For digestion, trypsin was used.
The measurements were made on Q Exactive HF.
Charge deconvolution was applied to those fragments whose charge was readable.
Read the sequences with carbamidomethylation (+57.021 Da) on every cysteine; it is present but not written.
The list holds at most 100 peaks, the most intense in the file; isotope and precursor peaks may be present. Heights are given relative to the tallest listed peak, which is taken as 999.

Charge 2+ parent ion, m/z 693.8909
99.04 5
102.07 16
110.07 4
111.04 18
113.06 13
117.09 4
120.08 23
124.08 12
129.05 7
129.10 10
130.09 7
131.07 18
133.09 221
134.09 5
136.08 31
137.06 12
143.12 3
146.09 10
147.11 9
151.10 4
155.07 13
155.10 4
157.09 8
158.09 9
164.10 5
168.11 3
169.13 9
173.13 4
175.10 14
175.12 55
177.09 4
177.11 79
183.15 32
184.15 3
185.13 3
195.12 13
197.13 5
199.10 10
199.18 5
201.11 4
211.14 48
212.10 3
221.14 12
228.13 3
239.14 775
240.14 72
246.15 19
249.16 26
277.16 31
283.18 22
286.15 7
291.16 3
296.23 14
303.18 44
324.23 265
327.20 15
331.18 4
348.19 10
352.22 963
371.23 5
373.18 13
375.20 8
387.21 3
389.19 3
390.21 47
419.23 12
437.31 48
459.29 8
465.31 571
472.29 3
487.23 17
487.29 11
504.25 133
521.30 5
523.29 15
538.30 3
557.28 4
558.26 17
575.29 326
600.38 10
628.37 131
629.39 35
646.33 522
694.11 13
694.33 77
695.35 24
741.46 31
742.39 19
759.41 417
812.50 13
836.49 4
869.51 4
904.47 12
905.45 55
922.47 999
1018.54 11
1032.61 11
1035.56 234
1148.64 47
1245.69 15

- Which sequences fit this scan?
  (+27.99)-LPLIYLAANSGAR
Assignment confidence: strong

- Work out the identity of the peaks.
  136.08 [imm. Y]; 158.09 [y(1)-NH3+]; 175.12 [y(1)+]; 185.13 [LA internal]; 211.14 [a(2)+]; 239.14 [b(2)+]; 240.14 [b(2)+ isotope]; 246.15 [y(2)+]; 249.16 [IY-CO internal]; 277.16 [IY internal]; 286.15 [y(3)-NH3+]; 303.18 [y(3)+]; 324.23 [a(3)+]; 348.19 [YLA internal]; 352.22 [b(3)+]; 373.18 [y(4)-NH3+]; 390.21 [y(4)+]; 419.23 [YLAA internal]; 437.31 [a(4)+]; 465.31 [b(4)+]; 487.23 [y(5)-NH3+]; 487.29 [PLIY internal]; 504.25 [y(5)+]; 557.28 [y(6)-H2O+]; 558.26 [y(6)-NH3+]; 575.29 [y(6)+]; 600.38 [a(5)+]; 628.37 [b(5)+]; 646.33 [y(7)+]; 741.46 [b(6)+]; 742.39 [y(8)-NH3+]; 759.41 [y(8)+]; 812.50 [b(7)+]; 904.47 [y(9)-H2O+]; 905.45 [y(9)-NH3+]; 922.47 [y(9)+]; 1018.54 [y(10)-NH3+]; 1035.56 [y(10)+]; 1148.64 [y(11)+]; 1245.69 [y(12)+]

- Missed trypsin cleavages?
  The peptide contains none.

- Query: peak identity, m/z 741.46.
  Ion b(6)+ is the peak at m/z 741.46: the first 6 residues (LPLIYL), charge 1+.

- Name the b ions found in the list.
  b2, b3, b4, b5, b6 and b7.

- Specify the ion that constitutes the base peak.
  Assignment for m/z 922.47: y(9)+, i.e. the last 9 residues (YLAANSGAR), charge 1+.